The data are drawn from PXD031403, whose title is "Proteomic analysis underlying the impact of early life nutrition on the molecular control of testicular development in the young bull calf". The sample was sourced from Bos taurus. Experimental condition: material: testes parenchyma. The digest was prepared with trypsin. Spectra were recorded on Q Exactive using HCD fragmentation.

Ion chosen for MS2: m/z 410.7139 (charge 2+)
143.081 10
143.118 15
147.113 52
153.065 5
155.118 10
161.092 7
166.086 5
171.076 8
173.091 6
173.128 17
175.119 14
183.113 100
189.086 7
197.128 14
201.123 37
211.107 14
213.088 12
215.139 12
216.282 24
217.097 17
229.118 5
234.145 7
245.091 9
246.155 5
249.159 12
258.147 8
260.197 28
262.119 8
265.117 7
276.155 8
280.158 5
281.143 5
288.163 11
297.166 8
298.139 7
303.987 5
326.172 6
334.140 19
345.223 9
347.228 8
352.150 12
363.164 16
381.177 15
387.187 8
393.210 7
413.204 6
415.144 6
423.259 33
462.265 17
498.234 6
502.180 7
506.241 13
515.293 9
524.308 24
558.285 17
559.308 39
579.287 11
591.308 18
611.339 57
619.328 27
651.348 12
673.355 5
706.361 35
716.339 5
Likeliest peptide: FNPDLSK
Match confidence: 0.98
Formula: C37H57N9O12
Theoretical neutral mass: 819.4127 Da
Error: +0.7 ppm
Matched intensity: 14%
Protein match: E3 ubiquitin-protein ligase MYCBP2 (MYCBP2, A0AAA9SEE8)
Position in protein: 3151-3157
Organism: Bos taurus
Measured neutral mass: 819.413 Da
Order taken from the database: P3-D4
Assignments: 147.113 is y1; 234.145 is y2; 245.091 is b2-17; 262.119 is b2; 280.158 is y5(2+); 347.228 is y3; 559.308 is y5; 673.355 is y6